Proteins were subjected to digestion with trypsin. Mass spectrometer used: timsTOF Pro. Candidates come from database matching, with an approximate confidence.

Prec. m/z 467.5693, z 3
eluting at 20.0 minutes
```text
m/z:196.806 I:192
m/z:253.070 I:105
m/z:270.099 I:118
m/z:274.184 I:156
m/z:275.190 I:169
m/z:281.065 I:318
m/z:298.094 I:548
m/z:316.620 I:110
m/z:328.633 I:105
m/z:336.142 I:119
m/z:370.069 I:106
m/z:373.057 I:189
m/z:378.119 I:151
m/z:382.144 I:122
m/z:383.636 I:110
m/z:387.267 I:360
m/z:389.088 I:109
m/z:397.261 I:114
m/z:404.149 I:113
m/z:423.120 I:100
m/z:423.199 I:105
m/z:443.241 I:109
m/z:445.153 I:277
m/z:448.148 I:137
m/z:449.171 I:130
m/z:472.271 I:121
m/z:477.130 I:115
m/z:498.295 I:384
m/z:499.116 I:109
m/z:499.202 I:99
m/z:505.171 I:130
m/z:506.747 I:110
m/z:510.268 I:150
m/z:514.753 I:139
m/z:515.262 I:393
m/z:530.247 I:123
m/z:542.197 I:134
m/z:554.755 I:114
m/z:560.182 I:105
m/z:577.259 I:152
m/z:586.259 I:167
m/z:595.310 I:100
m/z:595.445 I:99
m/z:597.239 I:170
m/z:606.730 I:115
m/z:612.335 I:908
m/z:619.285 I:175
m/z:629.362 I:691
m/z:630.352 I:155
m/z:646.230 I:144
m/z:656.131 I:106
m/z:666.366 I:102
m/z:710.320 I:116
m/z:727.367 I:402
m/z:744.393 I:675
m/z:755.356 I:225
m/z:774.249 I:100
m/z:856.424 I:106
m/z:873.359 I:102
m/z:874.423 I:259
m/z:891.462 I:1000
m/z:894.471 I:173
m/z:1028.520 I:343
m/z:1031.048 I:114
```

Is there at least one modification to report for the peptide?
Yes. On the peptide: carbamidomethylation on C3.

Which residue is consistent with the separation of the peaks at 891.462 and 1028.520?
Observed 137.058, residue mass 137.059, matched to histidine (H).

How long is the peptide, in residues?
Residue count: 11.

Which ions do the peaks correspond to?
274.184 = y2 +VR; 387.267 = y3 +L; 629.362 = y5 +NQ; 744.393 = y6 +D; 891.462 = y7 +F; 1028.520 = y8 +H; 514.753 = y8++; 498.295 = y4-NH3; 612.335 = y5-NH3; 727.367 = y6-NH3; 874.423 = y7-NH3; 586.259 = y9-NH3++; 499.202 = b8-NH3++

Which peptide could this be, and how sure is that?
#1 VIC(+57.02)HFDNQLVR - 0.99

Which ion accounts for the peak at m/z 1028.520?
That's y8 at m/z 1028.520, in other words the last 8 residues (HFDNQLVR), charge 1+.

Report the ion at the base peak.
Peak at m/z 891.462, assigned y7: the last 7 residues (FDNQLVR), charge 1+.

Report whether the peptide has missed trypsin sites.
None present.

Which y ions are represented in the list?
y2, y3, y5, y6, y7 and y8.